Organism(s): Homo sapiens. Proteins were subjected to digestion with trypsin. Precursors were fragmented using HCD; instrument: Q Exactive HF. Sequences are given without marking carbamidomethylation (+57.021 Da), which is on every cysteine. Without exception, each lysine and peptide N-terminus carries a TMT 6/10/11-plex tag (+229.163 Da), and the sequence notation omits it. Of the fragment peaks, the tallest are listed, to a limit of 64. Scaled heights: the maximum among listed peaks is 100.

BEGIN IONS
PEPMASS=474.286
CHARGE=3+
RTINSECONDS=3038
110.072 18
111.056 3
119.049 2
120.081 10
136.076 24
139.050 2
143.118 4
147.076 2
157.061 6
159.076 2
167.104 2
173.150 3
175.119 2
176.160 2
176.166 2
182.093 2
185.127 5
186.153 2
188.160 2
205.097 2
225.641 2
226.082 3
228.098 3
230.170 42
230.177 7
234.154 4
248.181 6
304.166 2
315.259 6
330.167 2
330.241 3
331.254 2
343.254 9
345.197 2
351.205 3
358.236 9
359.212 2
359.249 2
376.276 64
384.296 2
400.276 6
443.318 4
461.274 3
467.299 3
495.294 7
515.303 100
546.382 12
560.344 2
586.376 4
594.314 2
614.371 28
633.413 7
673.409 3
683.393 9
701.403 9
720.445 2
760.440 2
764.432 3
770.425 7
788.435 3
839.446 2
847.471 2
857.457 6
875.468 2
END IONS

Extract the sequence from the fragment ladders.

The precursor, m/z 474.286 with charge state 3+, has neutral mass 1419.836 Da.

Reading from the C-terminal end, the y series starts at water plus a proton (19.018):
y1 376.276: +357.258 = K(+229.16)
y3 546.382: +170.106 = perhaps A + V, or G + L/I (order unknown)
y4 633.413: +87.031 = S
y5 720.445: +87.032 = S
Final y -> MH+: 700.40 = residues left unassigned

From the N-terminus, the b series, with one proton (1.007) as its origin:
b1 343.254: +342.247 = L/I with the terminal +229.16
b2 400.276: +57.022 = G
b3 515.303: +115.027 = D
b4 614.371: +99.068 = V
b5 701.403: +87.032 = S
b6 788.435: +87.032 = S
b7 875.468: +87.033 = S
Spacing between the final b ion and MH+ minus water: 527.36 = residues left unassigned

That gives LGDVSSS[gap 170.106]K; these steps do not settle the rest. L stands for leucine or isoleucine, which have the same mass.

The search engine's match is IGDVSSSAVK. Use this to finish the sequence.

The gap of 170.106 is AV, calculated 170.106.
Its calculated mass is 1419.834 Da, and the precursor gives 1419.836.

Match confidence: near certain, 99%
Assigned peaks:
- internal-SA, 159.076
- intact tag, 230.170
- a_1, 315.259
- b_1, 343.254
- y_1-NH3, 359.249
- y_1, 376.276
- b_2, 400.276
- b_3, 515.303
- y_3, 546.382
- a_4, 586.376
- b_4, 614.371
- y_4, 633.413
- a_5, 673.409
- b_5-H2O, 683.393
- b_5, 701.403
- y_5, 720.445
- a_6, 760.440
- b_6-H2O, 770.425
- b_6, 788.435
- a_7, 847.471
- b_7-H2O, 857.457
- b_7, 875.468